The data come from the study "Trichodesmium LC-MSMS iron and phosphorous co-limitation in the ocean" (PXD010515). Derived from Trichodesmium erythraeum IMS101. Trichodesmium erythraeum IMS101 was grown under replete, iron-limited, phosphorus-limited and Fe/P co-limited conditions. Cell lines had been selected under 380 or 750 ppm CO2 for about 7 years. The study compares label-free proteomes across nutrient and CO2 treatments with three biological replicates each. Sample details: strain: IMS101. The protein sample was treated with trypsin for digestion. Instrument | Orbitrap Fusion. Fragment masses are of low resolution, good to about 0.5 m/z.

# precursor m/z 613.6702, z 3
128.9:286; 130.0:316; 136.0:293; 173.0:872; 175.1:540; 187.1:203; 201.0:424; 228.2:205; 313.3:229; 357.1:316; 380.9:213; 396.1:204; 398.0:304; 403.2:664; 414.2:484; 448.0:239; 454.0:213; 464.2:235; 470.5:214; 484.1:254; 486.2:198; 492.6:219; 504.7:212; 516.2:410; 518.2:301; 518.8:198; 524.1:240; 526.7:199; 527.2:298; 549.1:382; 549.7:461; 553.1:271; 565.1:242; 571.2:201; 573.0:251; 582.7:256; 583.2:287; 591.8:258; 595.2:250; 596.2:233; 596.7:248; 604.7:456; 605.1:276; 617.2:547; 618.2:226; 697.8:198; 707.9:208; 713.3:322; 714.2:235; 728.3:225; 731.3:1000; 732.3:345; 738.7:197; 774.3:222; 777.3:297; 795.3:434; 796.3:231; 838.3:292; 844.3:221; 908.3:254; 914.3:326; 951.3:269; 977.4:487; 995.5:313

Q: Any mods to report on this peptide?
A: No, none to report.

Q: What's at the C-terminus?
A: The residue is arginine (R).

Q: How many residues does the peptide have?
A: Residues: 16.

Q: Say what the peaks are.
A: a2 at 173.0 | y1 at 175.1 | b2 at 201.0 | y3 at 403.2 | y4 at 516.2 | b5 at 565.1 | y5 at 617.2 | y5 iso1 at 618.2 | y6 at 731.3 | y6 iso1 at 732.3 | b7-H2O at 777.3 | b7 at 795.3 | b7 iso1 at 796.3 | y7 at 844.3 | b9 at 995.5

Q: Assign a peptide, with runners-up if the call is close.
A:
  SILNHTEISLNTIIDR (99%)

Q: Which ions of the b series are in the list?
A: b2, b5, b7 and b9.

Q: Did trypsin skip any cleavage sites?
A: It has none.

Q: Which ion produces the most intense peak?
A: The ion y6 accounts for m/z 731.3: the last 6 residues (NTIIDR), charge 1+.

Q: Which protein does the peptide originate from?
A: Helicase-like (Tery_4276, Q10WV1), residues 914 to 929.